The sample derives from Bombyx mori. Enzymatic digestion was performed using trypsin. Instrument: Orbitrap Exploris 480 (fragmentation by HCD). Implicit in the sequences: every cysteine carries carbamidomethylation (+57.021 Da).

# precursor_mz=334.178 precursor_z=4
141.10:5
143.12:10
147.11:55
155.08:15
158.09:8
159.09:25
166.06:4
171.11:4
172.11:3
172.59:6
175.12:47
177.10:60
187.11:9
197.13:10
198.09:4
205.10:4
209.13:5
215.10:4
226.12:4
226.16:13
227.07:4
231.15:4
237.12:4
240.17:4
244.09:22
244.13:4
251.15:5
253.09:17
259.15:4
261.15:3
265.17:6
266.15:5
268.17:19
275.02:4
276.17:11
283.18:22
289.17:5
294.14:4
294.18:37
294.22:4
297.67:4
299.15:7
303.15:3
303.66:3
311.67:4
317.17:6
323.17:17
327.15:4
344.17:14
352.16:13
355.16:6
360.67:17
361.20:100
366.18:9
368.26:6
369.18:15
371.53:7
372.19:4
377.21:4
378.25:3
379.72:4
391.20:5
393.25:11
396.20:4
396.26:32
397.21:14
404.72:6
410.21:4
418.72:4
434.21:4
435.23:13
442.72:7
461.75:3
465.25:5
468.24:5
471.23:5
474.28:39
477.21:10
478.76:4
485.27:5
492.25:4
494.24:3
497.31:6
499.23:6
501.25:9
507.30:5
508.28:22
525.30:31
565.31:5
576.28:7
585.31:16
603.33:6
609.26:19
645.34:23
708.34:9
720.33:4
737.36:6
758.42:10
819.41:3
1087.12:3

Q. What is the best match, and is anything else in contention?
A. GFKDQIHDVFK
Estimated probability: 0.99

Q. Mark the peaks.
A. 177.10 (a2) | 147.11 (y1) | 294.18 (y2) | 645.34 (y5) | 508.28 (y4) | 323.17 (y5++) | 352.16 (int(HDV)) | 435.23 (y7-NH3++) | 393.25 (y3) | 276.17 (y2-H2O) | 758.42 (y6) | 197.13 (y3++) | 501.25 (y8++) | 366.18 (int(IHD)) | 158.09 (b3-H2O++) | 576.28 (b5) | 499.23 (int(HDVF)) | 485.27 (int(KDQI)) | 465.25 (int(IHDV)) | 471.23 (b8++) | 565.31 (y9++) | 391.20 (int(FKD)) | 379.72 (y6++) | 372.19 (int(KDQ)) | 205.10 (b2) | 492.25 (y8-H2O++) | 377.21 (y9+++) | 494.24 (int(DQIH))
Further peaks fit a co-eluting peptide: KPGLEIWR (3+, m/z 333.53): 175.12 (y1) | 226.16 (b2) | 283.18 (b3) | 361.20 (y2) | 396.26 (b4) | 474.28 (y3) | 525.30 (b5) | 603.33 (y4)